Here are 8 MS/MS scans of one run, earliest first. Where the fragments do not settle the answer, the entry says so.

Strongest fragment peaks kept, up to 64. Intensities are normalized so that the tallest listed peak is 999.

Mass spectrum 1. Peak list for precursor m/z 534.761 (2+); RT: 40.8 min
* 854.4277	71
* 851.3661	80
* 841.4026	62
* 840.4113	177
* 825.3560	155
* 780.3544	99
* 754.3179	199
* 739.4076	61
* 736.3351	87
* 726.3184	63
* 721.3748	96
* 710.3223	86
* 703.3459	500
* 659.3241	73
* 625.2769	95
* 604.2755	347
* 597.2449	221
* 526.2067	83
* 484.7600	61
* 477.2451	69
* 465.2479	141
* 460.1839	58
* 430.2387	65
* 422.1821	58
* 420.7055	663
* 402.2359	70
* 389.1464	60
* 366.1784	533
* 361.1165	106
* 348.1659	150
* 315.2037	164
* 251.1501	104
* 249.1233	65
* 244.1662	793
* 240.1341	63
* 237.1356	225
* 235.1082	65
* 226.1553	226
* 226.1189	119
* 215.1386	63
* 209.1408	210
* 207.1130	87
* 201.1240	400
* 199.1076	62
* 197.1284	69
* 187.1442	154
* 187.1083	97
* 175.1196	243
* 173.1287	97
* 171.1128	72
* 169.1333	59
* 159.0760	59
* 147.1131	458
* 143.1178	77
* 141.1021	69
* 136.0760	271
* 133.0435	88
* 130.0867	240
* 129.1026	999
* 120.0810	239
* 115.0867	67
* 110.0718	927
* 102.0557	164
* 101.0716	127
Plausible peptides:
1) DLHVC(+57.02)EAPK 99%
Ions assigned: 102.0557 = immonium E | 110.0718 = immonium H | 129.1026 = y1-H2O | 130.0867 = y1-NH3 | 133.0435 = immonium C(cam) | 147.1131 = y1 | 201.1240 = a2 | 209.1408 = int(HV-CO) | 226.1553 = y2-H2O | 237.1356 = int(HV) | 244.1662 = y2 | 251.1501 = int(LH) | 315.2037 = y3 | 348.1659 = b3-H2O | 361.1165 = int(C(+57.02)EA) | 366.1784 = b3 | 389.1464 = int(VC(+57.02)E) | 420.7055 = y7^2+ | 460.1839 = int(VC(+57.02)EA) | 465.2479 = b4 | 477.2451 = y8^2+ | 526.2067 = int(HVC(+57.02)E) | 604.2755 = y5 | 625.2769 = b5 | 703.3459 = y6 | 754.3179 = b6 | 825.3560 = b7 | 840.4113 = y7

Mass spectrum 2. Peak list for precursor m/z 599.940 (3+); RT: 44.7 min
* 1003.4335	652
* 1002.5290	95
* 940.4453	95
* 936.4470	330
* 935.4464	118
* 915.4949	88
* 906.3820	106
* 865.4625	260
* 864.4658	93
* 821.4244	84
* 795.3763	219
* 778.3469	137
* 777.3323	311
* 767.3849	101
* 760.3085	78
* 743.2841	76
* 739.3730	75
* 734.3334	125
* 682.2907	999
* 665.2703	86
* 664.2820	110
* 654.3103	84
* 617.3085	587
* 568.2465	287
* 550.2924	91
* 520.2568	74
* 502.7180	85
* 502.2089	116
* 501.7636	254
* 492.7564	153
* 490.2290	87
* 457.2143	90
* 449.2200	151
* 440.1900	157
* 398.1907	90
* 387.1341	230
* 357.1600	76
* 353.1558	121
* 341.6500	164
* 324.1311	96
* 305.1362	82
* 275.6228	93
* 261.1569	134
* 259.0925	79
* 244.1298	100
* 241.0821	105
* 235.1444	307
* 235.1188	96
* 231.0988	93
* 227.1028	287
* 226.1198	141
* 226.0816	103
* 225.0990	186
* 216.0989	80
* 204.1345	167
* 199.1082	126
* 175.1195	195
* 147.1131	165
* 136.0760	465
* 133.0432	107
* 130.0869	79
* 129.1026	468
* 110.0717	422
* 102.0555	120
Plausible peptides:
1) HSQSQNLPEC(+71.04)PGGMNK 70%
Ions assigned: 102.0555 = immonium E | 110.0717 = immonium H | 129.1026 = y1-H2O | 130.0869 = y1-NH3 | 147.1131 = y1 | 199.1082 = int(PE-CO) | 216.0989 = int(SQ) | 225.0990 = b2 | 227.1028 = int(PE) | 244.1298 = y2-NH3 | 261.1569 = y2 | 275.6228 = b5-H2O^2+ | 341.6500 = b6^2+ | 353.1558 = b3 | 398.1907 = b7^2+ | 440.1900 = b4 | 449.2200 = y4 | 568.2465 = b5 | 664.2820 = b6-H2O | 665.2703 = b6-NH3 | 682.2907 = b6 | 760.3085 = y7-NH3 | 767.3849 = a7 | 777.3323 = y7 | 778.3469 = b7-NH3 | 795.3763 = b7 | 906.3820 = y8 | 1003.4335 = y9

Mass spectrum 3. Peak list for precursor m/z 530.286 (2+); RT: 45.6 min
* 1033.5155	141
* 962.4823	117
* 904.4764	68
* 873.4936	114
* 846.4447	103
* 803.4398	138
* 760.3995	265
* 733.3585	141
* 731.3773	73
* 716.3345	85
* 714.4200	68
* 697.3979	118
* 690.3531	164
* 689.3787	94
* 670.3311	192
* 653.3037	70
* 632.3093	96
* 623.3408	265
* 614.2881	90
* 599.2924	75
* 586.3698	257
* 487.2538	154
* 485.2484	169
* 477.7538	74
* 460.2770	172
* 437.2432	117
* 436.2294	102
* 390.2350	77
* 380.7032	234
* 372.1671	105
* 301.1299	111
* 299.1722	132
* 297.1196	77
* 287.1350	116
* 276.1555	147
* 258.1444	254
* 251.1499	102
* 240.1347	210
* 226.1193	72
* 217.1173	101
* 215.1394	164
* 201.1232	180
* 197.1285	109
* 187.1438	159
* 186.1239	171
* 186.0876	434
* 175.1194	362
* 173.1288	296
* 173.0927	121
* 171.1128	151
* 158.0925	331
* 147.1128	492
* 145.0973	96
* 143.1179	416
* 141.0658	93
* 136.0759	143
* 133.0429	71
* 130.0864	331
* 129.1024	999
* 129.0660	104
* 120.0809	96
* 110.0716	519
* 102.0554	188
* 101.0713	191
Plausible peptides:
1) NALHYAIEK selected as M+1 99%
Ions assigned: 102.0554 = immonium E | 110.0716 = immonium H | 129.1024 = y1-H2O | 130.0864 = y1-NH3 | 136.0759 = immonium Y | 147.1128 = y1 | 158.0925 = a2 | 186.0876 = b2 | 258.1444 = y2-H2O | 276.1555 = y2 | 299.1722 = b3 | 372.1671 = int(HYA) | 380.7032 = y6^2+ | 436.2294 = b4 | 437.2432 = y7^2+ | 460.2770 = y4 | 485.2484 = int(ALHY) | 599.2924 = b5 | 623.3408 = y5 | 653.3037 = b6-NH3 | 670.3311 = b6 | 760.3995 = y6

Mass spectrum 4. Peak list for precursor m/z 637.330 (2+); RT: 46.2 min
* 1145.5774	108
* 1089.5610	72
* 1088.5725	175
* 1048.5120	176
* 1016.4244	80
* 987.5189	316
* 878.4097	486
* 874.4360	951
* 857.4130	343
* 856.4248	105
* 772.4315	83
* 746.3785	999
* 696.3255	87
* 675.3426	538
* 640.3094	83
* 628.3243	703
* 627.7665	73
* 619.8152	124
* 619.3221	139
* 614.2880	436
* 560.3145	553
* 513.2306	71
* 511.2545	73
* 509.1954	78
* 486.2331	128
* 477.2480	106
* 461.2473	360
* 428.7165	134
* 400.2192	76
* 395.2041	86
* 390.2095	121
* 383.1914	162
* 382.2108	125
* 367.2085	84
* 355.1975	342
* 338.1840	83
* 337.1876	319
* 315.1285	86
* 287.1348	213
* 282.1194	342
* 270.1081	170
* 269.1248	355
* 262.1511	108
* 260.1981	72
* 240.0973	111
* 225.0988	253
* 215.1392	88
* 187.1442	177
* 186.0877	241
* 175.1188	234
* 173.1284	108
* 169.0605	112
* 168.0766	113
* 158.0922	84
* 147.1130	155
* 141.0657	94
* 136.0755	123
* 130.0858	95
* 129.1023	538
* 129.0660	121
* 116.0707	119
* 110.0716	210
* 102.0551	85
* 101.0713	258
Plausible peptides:
1) QGTIQADVAQSR 99%
Ions assigned: 101.0713 = a1 | 158.0922 = a2 | 168.0766 = b2-H2O | 169.0605 = b2-NH3 | 175.1188 = y1 | 186.0877 = b2 | 187.1442 = int(TI-CO) | 215.1392 = int(TI) | 262.1511 = y2 | 269.1248 = b3-H2O | 270.1081 = b3-NH3 | 287.1348 = b3 | 315.1285 = int(QAD) | 382.2108 = b4-H2O | 383.1914 = b4-NH3 | 390.2095 = y3 | 400.2192 = b4 | 428.7165 = y8-H2O^2+ | 461.2473 = y4 | 511.2545 = b5-NH3 | 560.3145 = y5 | 628.3243 = p-H2O^2+ | 675.3426 = y6 | 696.3255 = b7-H2O | 746.3785 = y7 | 856.4248 = y8-H2O | 857.4130 = y8-NH3 | 874.4360 = y8 | 987.5189 = y9 | 1088.5725 = y10

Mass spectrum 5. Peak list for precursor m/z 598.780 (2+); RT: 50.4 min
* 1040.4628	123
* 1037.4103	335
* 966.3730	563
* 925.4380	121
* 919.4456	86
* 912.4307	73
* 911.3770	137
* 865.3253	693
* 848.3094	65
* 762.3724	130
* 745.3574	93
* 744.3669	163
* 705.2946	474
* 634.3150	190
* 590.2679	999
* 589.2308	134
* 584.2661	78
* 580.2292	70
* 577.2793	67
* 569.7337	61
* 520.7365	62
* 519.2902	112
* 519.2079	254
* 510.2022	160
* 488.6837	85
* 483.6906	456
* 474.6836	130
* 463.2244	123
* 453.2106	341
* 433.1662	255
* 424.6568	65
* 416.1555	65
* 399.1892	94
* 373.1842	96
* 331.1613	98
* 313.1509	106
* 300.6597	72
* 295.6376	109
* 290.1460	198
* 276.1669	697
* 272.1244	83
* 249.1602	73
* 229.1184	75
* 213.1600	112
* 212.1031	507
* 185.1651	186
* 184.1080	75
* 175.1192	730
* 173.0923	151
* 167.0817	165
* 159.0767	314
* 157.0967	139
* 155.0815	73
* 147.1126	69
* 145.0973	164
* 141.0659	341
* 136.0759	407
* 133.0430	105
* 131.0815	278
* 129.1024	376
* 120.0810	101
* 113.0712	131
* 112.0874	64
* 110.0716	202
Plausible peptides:
1) (+43.01)-LDYQDKDTR 90%
Ions assigned: 112.0874 = immonium R-NH3 | 129.1024 = a1 | 136.0759 = immonium Y | 157.0967 = b1 | 175.1192 = y1 | 272.1244 = b2 | 276.1669 = y2 | 373.1842 = y3-H2O | 463.2244 = y7^2+ | 519.2902 = y4 | 520.7365 = y8^2+ | 590.2679 = p-NH3^2+ | 634.3150 = y5 | 744.3669 = y6-H2O | 762.3724 = y6 | 925.4380 = y7 | 1040.4628 = y8

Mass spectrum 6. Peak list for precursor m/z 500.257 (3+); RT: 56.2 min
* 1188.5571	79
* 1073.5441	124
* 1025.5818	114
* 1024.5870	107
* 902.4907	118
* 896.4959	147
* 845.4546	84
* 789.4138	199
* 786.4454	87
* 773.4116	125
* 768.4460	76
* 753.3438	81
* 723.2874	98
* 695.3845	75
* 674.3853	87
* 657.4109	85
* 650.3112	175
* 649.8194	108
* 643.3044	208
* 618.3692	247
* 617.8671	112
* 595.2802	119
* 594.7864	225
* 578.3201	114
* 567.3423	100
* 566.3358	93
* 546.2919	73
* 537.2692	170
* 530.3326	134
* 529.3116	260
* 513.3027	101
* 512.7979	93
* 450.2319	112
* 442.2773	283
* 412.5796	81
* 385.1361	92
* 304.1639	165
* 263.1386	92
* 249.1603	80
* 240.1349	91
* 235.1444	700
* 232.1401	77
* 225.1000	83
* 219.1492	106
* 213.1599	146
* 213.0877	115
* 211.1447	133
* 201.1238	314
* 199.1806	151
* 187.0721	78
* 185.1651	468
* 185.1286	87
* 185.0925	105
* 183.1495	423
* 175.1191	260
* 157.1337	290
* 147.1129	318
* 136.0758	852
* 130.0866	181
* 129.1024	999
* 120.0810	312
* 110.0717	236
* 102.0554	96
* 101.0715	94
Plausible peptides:
1) VLPDGDDEKSPIGR selected as M+1 99%
Ions assigned: 102.0554 = immonium E | 175.1191 = y1 | 185.1651 = a2 | 213.1599 = b2 | 232.1401 = y2 | 385.1361 = int(PDGD) | 442.2773 = y4 | 529.3116 = y5 | 537.2692 = y10^2+ | 594.7864 = y11^2+ | 643.3044 = y12^2+ | 657.4109 = y6 | 768.4460 = y7-H2O | 786.4454 = y7 | 1188.5571 = y11

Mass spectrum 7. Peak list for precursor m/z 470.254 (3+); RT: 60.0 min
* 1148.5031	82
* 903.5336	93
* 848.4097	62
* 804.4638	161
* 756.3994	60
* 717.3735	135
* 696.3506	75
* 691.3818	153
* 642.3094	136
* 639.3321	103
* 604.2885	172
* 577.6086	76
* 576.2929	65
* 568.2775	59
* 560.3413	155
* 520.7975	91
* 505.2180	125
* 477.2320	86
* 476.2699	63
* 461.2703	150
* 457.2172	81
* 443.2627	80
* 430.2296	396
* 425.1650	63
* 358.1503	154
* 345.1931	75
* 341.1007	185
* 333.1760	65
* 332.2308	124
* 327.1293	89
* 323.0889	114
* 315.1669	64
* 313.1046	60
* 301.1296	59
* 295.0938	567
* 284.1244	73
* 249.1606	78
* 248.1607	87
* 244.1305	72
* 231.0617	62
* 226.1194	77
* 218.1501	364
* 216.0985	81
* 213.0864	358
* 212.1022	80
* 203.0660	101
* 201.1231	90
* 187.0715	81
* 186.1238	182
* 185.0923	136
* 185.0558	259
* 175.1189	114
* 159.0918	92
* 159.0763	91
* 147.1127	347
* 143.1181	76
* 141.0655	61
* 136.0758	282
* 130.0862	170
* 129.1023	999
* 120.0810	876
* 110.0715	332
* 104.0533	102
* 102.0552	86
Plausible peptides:
1) FGYHVIMVEGKK selected as M+1 99%
Ions assigned: 102.0552 = immonium E | 104.0533 = immonium M | 110.0715 = immonium H | 120.0810 = immonium F | 129.1023 = y1-H2O | 130.0862 = y1-NH3 | 136.0758 = immonium Y | 147.1127 = y1 | 315.1669 = int(EGK) | 332.2308 = y3 | 358.1503 = int(GYH) | 443.2627 = y4-H2O | 457.2172 = int(GYHV) | 461.2703 = y4 | 505.2180 = b4 | 520.7975 = y9^2+ | 560.3413 = y5 | 576.2929 = a5 | 604.2885 = b5 | 691.3818 = y6 | 717.3735 = b6 | 804.4638 = y7 | 848.4097 = b7 | 903.5336 = y8

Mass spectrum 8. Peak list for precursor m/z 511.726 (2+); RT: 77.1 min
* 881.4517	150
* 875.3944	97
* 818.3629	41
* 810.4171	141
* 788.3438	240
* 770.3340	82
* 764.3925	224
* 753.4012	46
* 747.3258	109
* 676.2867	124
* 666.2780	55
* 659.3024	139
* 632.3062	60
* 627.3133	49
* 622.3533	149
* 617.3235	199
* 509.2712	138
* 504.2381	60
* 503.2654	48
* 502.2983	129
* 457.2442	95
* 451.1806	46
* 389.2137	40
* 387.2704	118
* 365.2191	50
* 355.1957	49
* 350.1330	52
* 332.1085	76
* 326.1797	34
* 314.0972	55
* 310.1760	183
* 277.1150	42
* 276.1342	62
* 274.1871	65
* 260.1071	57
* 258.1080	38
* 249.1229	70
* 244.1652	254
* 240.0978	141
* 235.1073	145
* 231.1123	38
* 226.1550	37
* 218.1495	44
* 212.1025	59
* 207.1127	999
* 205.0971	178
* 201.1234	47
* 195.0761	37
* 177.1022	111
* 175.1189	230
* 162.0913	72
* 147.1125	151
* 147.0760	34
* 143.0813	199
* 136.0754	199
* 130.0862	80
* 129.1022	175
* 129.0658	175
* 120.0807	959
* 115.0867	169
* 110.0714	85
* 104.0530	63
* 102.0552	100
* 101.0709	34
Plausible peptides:
1) FGAAGDDVDR 90%
Ions assigned: 120.0807 = immonium F | 175.1189 = y1 | 177.1022 = a2 | 205.0971 = b2 | 276.1342 = b3 | 389.2137 = y3 | 504.2381 = y4 | 676.2867 = y6 | 747.3258 = y7 | 818.3629 = y8

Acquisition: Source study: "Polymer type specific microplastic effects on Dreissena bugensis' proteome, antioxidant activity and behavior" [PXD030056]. Taxonomy: Dreissena rostriformis bugensis. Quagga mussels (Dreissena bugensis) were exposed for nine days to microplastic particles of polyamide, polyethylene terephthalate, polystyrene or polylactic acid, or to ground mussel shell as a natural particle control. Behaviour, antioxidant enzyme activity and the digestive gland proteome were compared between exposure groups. Digestive gland lysed in urea/thiourea/CHAPS buffer, sonicated, reduced, alkylated and trypsin-digested in solution; nano-LC on PepMap C18 (50 cm) with 170 min gradient; Q Exactive HF-X data-dependent acquisition, top 15. Recorded for this sample: material: digestive gland. Proteins were digested with trypsin. Instrument of acquisition: Q Exactive HF-X.